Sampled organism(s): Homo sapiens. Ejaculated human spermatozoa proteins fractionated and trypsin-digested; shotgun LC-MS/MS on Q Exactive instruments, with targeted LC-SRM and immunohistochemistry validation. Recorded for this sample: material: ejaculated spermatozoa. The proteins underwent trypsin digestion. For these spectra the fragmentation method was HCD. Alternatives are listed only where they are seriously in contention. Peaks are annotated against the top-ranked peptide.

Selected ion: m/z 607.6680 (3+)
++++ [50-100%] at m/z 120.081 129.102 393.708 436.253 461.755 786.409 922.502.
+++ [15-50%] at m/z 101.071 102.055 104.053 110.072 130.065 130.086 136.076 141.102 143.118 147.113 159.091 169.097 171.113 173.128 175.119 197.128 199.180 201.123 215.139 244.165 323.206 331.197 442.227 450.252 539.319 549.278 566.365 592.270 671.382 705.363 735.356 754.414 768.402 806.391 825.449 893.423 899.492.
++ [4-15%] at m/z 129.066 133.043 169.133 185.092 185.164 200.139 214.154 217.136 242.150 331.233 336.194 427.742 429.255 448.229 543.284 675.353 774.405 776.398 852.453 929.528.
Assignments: 147.113 = y1, 331.233 = y3, 754.414 = y6, 825.449 = y7, 922.502 = y8, 461.755 = y8^2, 429.255 = b4, 671.382 = b6, 336.194 = b6^2, 786.409 = b7, 393.708 = b7^2, 899.492 = b8, 450.252 = b8^2, 129.102 = y1-H2O, 130.086 = y1-NH3, 200.139 = y2-H2O, 201.123 = y2-NH3, 768.402 = b7-H2O, 705.363 = internal PAFFEL, 102.055 = Imm-E, 120.081 = Imm-F
What it could be:
1. RSGKLEDIPAFFELAK | secure
Chemical formula: C84H133N21O24 | Calculated monoisotopic mass: 1819.9832 Da | Precursor mass error: -0.6 ppm | Cleavages seen: 8 of 15 | Protein's organism: Homo sapiens | Observed mass: 1819.982 Da | Order not fixed by the main ion series: R1-K4, L5-E6, F11-E13, L14-A15